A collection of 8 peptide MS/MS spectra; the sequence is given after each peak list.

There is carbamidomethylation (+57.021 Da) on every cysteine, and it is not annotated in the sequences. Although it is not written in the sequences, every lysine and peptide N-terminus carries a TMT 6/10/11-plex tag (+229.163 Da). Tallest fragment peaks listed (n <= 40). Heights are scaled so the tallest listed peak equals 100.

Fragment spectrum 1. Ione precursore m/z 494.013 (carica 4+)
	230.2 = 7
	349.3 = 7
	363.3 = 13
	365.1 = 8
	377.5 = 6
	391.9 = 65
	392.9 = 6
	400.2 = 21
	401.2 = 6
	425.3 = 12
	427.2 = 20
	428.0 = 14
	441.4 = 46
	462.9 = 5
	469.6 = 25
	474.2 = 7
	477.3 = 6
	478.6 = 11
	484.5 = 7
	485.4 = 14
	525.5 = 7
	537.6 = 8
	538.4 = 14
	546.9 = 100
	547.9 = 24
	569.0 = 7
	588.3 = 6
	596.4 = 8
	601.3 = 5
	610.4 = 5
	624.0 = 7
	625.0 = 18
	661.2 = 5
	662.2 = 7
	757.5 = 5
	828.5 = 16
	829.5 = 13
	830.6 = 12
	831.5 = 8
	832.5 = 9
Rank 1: WATHGVPSAVNSHPQR
Certainty: high, 99%
Fragment matches: b4^2 (363.3); y10^3 (365.1); b5^2 (391.9); y3 (400.2); y3 iso1 (401.2); b6^2 (441.4); y10^2 (546.9); b9^2 (569.0); b3 (588.3); y11^2 (596.4); y12^2 (625.0)

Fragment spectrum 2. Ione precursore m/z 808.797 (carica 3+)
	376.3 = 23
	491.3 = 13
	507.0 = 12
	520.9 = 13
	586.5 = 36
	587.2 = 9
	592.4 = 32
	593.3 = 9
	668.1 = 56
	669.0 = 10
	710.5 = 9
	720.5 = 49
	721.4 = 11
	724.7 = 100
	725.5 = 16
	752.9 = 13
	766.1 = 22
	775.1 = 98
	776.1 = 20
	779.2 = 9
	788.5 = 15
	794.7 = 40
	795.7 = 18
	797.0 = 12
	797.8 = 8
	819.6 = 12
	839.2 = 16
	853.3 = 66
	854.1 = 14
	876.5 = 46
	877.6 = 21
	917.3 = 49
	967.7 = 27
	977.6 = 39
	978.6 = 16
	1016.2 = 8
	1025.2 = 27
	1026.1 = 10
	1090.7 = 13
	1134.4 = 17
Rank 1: EKNPLMYLTGVQTDK
Certainty: high, 99%
Fragment matches: y1 (376.3); y2 (491.3); b5^2 (520.9); b6^2 (586.5); y3 (592.4); y3 iso1 (593.3); b7^2 (668.1); y4 (720.5); y4 iso1 (721.4); b8^2 (724.7); b9-H2O^2 (766.1); b9^2 (775.1); y5 (819.6); b11^2 (853.3); y6 (876.5); y6 iso1 (877.6); b12^2 (917.3); b13^2 (967.7); y7 (977.6); y7 iso1 (978.6); b14-H2O^2 (1016.2); b14^2 (1025.2); y8 (1090.7)

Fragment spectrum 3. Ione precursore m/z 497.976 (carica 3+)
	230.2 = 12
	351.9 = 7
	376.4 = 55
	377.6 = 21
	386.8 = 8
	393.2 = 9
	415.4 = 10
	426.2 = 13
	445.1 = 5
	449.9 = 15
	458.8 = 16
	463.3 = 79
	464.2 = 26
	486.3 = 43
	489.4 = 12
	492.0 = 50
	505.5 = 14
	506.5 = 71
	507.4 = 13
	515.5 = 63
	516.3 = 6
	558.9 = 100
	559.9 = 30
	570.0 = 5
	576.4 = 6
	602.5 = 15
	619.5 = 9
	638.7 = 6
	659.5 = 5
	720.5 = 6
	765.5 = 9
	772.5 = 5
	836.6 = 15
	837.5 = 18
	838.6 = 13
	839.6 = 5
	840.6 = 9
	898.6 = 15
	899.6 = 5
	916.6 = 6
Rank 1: TVQTLGSLSK
Certainty: high, 99%
Fragment matches: y5-H2O^2 (351.9); y1 (376.4); b5^2 (386.8); b6^2 (415.4); b7-H2O^2 (449.9); b7^2 or y7-H2O^2 (458.8); y2 (463.3); y2 iso1 (464.2); parent-H2O^3 (492.0); b8-H2O^2 (506.5); b8^2 (515.5); b9^2 (558.9); y3 (576.4); b4 (659.5); y5 (720.5); b5 (772.5); b7-H2O (898.6); b7-H2O iso1 (899.6)

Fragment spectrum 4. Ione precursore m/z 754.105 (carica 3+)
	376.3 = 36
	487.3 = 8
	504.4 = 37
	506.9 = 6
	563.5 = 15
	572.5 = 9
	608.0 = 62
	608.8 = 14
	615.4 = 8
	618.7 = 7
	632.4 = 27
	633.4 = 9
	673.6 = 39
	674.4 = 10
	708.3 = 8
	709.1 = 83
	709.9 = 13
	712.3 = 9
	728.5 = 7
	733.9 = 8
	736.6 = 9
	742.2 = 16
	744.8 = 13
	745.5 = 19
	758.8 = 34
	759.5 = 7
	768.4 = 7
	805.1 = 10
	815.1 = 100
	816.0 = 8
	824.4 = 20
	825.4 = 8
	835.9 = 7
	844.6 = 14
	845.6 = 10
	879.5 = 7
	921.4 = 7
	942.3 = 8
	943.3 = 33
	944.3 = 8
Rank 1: ALEDITASIAMAVIQQK
Certainty: fairly high, 90%
Fragment matches: y1 (376.3); y2-NH3 (487.3); y2 (504.4); b8-H2O^2 (506.9); b9-H2O^2 (563.5); b9^2 (572.5); b10^2 (608.0); y3-NH3 (615.4); y3 (632.4); y3 iso1 (633.4); b11^2 (673.6); b12^2 (709.1); y4-NH3 (728.5); y12-H2O^2 (736.6); y4 (745.5); b13^2 (758.8); b14^2 (815.1); y5 (844.6); y5 iso1 (845.6); b16^2 (943.3)

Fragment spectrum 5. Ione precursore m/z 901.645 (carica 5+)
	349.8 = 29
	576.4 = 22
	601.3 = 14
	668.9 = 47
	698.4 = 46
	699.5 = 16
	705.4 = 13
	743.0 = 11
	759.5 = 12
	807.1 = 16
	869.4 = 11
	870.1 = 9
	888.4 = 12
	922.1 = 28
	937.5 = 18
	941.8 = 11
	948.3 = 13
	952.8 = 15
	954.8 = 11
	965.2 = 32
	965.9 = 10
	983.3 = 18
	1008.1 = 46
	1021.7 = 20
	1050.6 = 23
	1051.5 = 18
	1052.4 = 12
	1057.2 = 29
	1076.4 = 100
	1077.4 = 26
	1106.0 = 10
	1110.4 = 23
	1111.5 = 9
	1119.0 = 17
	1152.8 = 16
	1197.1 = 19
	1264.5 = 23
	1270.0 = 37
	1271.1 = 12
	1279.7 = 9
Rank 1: AYSQEEITQGFEETGDTLYAPYSTHFQLQNQPPQK
Certainty: fairly high, 90%
Fragment matches: y4^2 (349.8); y3 (601.3); b10^2 (668.9); y4 (698.4); y4 iso1 (699.5); y17^3 (759.5); b12^2 (807.1); y20^3 (869.4); y21^3 (888.4); y22^3 or b14^2 (922.1); b6 (937.5); y23^3 (965.2); y24^3 or b16^2 (1008.1); y15^2 (1021.7); b7 (1050.6); b7 iso1 (1051.5); y16^2 or y25^3 (1057.2); b18-H2O^2 (1106.0); b9 (1279.7)

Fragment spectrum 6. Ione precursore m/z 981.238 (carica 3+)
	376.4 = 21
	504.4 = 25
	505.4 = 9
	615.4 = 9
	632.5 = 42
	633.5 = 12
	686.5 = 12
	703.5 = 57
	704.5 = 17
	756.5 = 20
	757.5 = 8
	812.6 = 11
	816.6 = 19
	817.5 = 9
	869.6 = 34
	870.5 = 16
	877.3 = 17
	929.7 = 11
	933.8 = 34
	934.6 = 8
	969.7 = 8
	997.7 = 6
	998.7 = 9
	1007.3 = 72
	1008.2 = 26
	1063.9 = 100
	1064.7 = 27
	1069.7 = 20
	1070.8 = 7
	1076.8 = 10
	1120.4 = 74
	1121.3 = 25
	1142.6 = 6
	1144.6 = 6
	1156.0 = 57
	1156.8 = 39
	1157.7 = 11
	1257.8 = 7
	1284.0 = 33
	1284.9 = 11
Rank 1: ADLNIILSSPEQLELFLLAQQK
Certainty: high, 99%
Fragment matches: y1 (376.4); y2 (504.4); y2 iso1 (505.4); y3-NH3 or a4 (615.4); y3 (632.5); y3 iso1 (633.5); y4-NH3 (686.5); y4 (703.5); y4 iso1 (704.5); b5 (756.5); b5 iso1 (757.5); b13^2 (812.6); y5 (816.6); y5 iso1 (817.5); b6 (869.6); b6 iso1 (870.5); b14^2 (877.3); y6 (929.7); b15^2 (933.8); b16^2 (1007.3); b17^2 (1063.9); b8 (1069.7); b8 iso1 (1070.8); y7 (1076.8); b18^2 (1120.4); b19^2 (1156.0); b9 (1156.8); b9 iso1 (1157.7); b21^2 (1284.0)

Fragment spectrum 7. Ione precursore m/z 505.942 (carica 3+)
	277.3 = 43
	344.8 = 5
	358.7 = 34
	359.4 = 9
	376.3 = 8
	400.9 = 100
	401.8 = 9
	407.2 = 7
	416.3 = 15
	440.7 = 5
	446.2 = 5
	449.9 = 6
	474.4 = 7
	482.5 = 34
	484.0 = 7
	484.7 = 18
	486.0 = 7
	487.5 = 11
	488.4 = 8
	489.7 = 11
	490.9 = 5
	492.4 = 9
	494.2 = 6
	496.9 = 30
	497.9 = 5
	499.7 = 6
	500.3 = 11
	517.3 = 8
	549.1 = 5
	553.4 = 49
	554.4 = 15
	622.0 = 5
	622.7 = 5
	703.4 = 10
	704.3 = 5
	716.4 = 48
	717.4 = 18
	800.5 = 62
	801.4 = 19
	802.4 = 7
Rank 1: SVHYPGEAVATR
Certainty: high, 99%
Fragment matches: b3^2 (277.3); b4^2 (358.7); y8^2 (400.9); b5^2 (407.2); b2 (416.3); y4 (446.2); y9^2 (482.5); y5 (517.3); b3 (553.4); b3 iso1 (554.4); y7 (703.4); y7 iso1 (704.3); b4 (716.4); b4 iso1 (717.4); y8 (800.5); y8 iso1 (801.4)

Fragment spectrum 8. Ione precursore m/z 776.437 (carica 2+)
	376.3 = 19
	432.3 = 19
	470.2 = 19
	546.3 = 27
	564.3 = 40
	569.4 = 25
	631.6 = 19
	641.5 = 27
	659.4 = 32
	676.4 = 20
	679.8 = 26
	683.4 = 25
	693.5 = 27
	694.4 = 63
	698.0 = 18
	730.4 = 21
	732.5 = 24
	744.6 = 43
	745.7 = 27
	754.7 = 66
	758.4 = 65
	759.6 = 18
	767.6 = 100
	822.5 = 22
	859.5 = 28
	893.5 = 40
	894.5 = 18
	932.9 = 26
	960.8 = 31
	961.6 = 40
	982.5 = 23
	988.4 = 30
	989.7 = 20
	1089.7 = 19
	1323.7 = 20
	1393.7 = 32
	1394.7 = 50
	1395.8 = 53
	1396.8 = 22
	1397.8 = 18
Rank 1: TTNIAEETSK
Certainty: high, 99%
Fragment matches: y1 (376.3); b2 (432.3); b3 (546.3); y3 (564.3); b4-H2O (641.5); b4 (659.4); y4-NH3 (676.4); y4 (693.5); b5 (730.4); parent-H2O^2 (767.6); y5 (822.5); b6 (859.5); y6 (893.5); y6 iso1 (894.5); b7 (988.4); b8 (1089.7)

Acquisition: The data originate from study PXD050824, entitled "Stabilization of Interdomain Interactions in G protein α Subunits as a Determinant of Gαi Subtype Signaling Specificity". Organism(s): Homo sapiens. Digested with trypsin. Spectra were acquired by CID fragmentation; the instrument was Orbitrap Fusion. Expect fragment mass errors of up to 0.5 m/z.